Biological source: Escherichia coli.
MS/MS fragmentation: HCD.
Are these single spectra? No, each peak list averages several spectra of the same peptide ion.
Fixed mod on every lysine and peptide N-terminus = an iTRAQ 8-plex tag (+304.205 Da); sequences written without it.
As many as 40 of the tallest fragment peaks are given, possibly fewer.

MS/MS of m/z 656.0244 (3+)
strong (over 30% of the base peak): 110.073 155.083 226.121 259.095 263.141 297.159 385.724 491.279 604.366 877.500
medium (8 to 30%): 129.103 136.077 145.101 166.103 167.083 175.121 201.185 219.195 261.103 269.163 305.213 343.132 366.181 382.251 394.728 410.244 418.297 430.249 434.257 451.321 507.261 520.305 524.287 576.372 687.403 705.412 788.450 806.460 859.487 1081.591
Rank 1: EGITTAFGVPGAAINPF
Estimated probability: 0.99
Molecular formula: C84[13C]7H140N21[15N]O26 | Calculated mass: 1965.0514 Da | Explained intensity: 52% | Bond coverage: 8 of 16
Matched peaks: 226.121 internal-PGA, 263.141 y2, 297.159 internal-PGAA, 305.213 cleaved tag, 410.244 internal-PGAAI, 434.257 b1, 491.279 b2, 524.287 internal-PGAAIN, 576.372 a3, 604.366 b3, 687.403 b4-18, 705.412 b4, 788.450 b5-18, 806.460 b5, 859.487 b6-18, 877.500 b6, 1081.591 b8